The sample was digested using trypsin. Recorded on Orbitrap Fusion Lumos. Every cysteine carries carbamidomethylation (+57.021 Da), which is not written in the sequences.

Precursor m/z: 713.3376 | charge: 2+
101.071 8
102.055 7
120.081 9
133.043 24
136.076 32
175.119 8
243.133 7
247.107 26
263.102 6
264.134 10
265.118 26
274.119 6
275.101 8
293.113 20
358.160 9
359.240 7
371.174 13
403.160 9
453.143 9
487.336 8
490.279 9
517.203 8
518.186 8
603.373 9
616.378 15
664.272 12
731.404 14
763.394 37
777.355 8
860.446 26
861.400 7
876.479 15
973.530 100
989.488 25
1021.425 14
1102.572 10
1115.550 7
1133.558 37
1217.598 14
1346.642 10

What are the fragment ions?
y1 (175.12); y3 (359.24); y4 (490.28); y6 (763.39); y7 (876.48); y8 (973.53); y9 (1133.56); b2 (293.11); b3 (453.14); b2-H2O (275.10); a2 (265.12); internal IC (274.12); internal CPI (371.17); E immonium (102.06); C(cam) immonium (133.04); Y immonium (136.08)

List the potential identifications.
- YECPICLMALR (very high, 99%)

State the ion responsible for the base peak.
m/z 973.530 is assigned as y8, that is, the last 8 residues (PICLMALR), charge 1+.

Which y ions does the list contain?
y1, y3, y4, y6, y7, y8 and y9.

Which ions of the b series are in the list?
b2 and b3.

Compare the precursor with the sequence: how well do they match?
Calc. m/z 713.3380, error -0.6 ppm.